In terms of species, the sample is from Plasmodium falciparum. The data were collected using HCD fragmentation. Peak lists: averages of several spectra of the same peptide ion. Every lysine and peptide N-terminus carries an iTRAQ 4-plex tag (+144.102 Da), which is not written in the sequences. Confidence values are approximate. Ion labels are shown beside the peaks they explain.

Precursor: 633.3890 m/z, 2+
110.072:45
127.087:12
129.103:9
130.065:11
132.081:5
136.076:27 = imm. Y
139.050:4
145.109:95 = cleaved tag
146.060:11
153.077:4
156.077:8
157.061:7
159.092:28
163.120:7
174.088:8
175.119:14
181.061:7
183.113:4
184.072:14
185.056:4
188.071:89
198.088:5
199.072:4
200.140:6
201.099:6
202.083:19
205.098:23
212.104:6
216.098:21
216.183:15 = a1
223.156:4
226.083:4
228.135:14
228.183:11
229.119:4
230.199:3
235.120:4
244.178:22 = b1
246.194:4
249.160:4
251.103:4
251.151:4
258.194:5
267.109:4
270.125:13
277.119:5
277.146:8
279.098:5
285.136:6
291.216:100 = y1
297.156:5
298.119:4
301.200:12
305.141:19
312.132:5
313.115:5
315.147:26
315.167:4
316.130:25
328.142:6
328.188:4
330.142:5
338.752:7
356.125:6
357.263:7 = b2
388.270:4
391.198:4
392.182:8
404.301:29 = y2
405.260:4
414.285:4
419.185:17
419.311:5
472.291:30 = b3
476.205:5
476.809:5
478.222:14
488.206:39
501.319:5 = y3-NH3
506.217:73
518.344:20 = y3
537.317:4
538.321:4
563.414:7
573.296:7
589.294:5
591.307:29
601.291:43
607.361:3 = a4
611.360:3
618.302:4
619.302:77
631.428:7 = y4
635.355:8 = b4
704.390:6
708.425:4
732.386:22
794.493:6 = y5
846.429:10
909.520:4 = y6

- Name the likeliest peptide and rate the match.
  VIDYINIK
Reliability: 99%

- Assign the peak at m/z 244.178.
  m/z 244.178 is labelled b1, which refers to the first residue (V), charge 1+.

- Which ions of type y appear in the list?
  y1, y2, y3, y4, y5 and y6.

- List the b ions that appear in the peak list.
  b1, b2, b3 and b4.